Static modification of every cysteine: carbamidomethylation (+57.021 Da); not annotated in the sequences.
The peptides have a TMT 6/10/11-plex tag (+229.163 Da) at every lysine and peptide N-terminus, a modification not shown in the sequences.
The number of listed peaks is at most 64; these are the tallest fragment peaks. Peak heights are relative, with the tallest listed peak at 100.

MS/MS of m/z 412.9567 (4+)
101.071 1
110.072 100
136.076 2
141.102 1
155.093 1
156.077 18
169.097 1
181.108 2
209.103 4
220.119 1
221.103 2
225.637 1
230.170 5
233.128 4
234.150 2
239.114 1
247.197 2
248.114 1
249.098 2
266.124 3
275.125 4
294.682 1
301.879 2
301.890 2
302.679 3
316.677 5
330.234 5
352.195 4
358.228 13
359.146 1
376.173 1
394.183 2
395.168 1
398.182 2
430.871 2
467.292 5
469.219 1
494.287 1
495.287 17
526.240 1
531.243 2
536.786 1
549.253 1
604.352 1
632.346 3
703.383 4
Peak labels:
* 156.077 = y1+
* 549.253 = y4+
* 358.228 = b1+
* 495.287 = b2+
* 632.346 = b3+
* 316.677 = b3++
* 703.383 = b4+
* 352.195 = b4++
* 275.125 = y2-H2O+
* 531.243 = y4-H2O+
* 330.234 = a1+
* 467.292 = a2+
* 604.352 = a3+
* 141.102 = int(AP-CO)
* 169.097 = int(AP)
* 181.108 = int(HA-CO)
* 209.103 = int(HA)
* 266.124 = int(HQ)
* 394.183 = int(HQQ)
* 398.182 = int(PYH)
* 469.219 = int(HAPY)
* 526.240 = int(PYHQ)
* 101.071 = imm(Q)
* 110.072 = imm(H)
* 136.076 = imm(Y)
* 230.170 = tag ion
ID: QHHAPYHQQHH (98%)
Molecular formula: C70[13C]4H102N25[15N]O18
Monoisotopic mass: 1647.7970 Da
Error: +0.4 ppm
Explained intensity: 86%
Bond coverage: 6 of 10
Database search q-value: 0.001
Source protein: Splicing factor, proline- and glutamine-rich (Sfpq, Q8VIJ6)
Peptide ends: one end was not made by the enzyme
Order not fixed by the main ion series: P5-H7, Q8-H10

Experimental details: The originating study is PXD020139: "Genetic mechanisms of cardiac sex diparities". The sample was taken from Mus musculus. Hearts lysed with or without subcellular fractionation, reduced (TCEP), alkylated (CAM), methanol/chloroform precipitated, trypsin digested, TMT 10-plex labelled (adult) or label-free (e9.5), StageTip or high-pH reversed-phase fractionated into 10 fractions, LC-MS/MS on Q Exactive HF. Sample conditions: material: heart; mixed conditions: sexes and strains or genotypes in one TMT set; fraction: 3. Proteins were cut into peptides with trypsin. The measurements used Q Exactive HF as the mass spectrometer and HCD for fragmentation.